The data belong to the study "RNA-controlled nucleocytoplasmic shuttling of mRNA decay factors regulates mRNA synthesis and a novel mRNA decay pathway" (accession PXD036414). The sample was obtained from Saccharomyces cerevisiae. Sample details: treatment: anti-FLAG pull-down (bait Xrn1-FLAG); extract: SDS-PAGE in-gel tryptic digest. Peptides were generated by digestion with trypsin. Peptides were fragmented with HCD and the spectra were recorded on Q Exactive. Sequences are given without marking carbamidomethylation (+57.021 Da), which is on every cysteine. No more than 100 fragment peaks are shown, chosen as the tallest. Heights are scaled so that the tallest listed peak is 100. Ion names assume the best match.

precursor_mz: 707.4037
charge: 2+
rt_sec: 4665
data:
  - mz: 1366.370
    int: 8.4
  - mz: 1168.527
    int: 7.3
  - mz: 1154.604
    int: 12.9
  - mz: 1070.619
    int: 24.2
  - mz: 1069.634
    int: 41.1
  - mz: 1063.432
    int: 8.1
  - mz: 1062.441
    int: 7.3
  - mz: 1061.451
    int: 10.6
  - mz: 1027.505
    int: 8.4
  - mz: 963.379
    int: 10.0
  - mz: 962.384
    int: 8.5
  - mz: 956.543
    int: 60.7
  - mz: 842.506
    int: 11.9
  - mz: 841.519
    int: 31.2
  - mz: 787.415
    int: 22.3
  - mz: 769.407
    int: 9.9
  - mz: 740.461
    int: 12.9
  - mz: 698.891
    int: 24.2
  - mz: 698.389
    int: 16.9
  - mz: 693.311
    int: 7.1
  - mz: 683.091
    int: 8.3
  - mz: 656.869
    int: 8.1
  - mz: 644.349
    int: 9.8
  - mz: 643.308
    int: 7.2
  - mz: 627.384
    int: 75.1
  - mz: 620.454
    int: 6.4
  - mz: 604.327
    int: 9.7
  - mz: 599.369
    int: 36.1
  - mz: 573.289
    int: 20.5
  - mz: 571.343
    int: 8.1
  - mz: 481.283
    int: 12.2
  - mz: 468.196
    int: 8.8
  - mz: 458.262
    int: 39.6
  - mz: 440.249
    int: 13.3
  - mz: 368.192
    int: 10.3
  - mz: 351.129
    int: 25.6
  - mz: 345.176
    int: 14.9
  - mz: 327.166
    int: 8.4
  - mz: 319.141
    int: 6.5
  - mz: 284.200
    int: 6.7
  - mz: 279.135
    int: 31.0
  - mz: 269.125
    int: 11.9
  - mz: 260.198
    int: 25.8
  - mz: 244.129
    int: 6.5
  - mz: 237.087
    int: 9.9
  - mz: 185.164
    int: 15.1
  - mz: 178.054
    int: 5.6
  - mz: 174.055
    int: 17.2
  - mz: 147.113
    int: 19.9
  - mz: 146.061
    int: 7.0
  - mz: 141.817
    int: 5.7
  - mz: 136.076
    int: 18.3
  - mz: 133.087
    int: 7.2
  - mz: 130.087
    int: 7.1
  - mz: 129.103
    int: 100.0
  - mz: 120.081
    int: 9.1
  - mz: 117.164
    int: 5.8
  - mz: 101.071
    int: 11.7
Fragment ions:
ion	m/z
y1 +K	147.113
y2 +I	260.198
y6	627.384
y7 +L	740.461
y8 +T	841.519
y9 +D	956.543
y10 +L	1069.634
y11++ +K	599.369
y12++ +D	656.869
b3 +TDK	345.176
b4 +L	458.262
b5 +D	573.289
b7 +TL	787.415
b11	1154.604
y1-H2O	129.103
y1-NH3	130.087
b3-H2O	327.166
b4-H2O	440.249
b7-H2O	769.407
prec-H2O++	698.389
prec-NH3++	698.891
int(DK)	244.129
int(PGN)	269.125
int(PGNV)	368.192
Best match: TDKLDTLPGNVIK
Probability correct: 99%
Molecular formula: C62H108N16O21
Error: +3.8 ppm
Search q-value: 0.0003
Species: Saccharomyces cerevisiae
Residues whose order the peaks leave open: P8-V11